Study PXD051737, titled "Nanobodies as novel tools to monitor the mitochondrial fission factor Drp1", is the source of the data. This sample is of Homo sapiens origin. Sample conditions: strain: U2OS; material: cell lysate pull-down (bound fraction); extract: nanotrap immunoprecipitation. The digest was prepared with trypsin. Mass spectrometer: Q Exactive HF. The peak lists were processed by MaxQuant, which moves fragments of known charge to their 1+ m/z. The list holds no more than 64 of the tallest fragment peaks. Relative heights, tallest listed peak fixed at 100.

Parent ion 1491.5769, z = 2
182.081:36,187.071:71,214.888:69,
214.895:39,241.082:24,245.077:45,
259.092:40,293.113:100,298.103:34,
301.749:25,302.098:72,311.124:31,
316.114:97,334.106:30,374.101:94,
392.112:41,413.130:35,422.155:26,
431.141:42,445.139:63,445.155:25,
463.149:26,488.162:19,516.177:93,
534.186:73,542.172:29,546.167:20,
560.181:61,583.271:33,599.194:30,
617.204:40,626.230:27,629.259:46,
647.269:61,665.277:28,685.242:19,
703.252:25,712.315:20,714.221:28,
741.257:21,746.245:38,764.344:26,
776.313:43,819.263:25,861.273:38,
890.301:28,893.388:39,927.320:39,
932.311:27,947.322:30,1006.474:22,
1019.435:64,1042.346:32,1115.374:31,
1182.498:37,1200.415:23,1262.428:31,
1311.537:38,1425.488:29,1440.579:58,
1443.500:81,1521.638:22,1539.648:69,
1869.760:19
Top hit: EDM[+15.9949]AALEKDYEEVGADSADGEDEGEEY (0.99)
Elemental formula: C121H176N28O58S; Calculated mass: 2981.1404 Da; Precursor mass error: -0.4 ppm; Backbone bonds with an ion: 19 of 26; Protein's organism: Homo sapiens; Order taken from the database: E1-D2, K8-D9, G14-D16, G20-E21, E23-E25
Fragment matches: 182.081 [y(1)+]; 311.124 [y(2)+]; 626.230 [y(5)+]; 741.257 [y(6)+]; 927.320 [y(8)+]; 1042.346 [y(9)+]; 1200.415 [y(11)+]; 1443.500 [y(14)+]; 245.077 [b(2)+]; 392.112 [b(3)+]; 463.149 [b(4)+]; 534.186 [b(5)+]; 647.269 [b(6)+]; 776.313 [b(7)+]; 1019.435 [b(9)+]; 1182.498 [b(10)+]; 1311.537 [b(11)+]; 1440.579 [b(12)+]; 1539.648 [b(13)+]; 1869.760 [b(17)+]; 293.113 [y(2)-H2O+]; 422.155 [y(3)-H2O+]; 1425.488 [y(14)-H2O+]; 374.101 [b(3)-H2O+]; 445.139 [b(4)-H2O+]; 516.177 [b(5)-H2O+]; 583.271 [b(6)-CH4SO+]; 629.259 [b(6)-H2O+]; 712.315 [b(7)-CH4SO+]; 1521.638 [b(13)-H2O+]; 187.071 [AD internal]; 241.082 [EE-H2O internal]; 259.092 [EE internal]; 298.103 [EGE-H2O internal]; 302.098 [DGE internal]; 316.114 [EGE internal]; 334.106 [DM[+15.9949]A internal]; 431.141 [GEDE internal]; 445.155 [EGEE internal]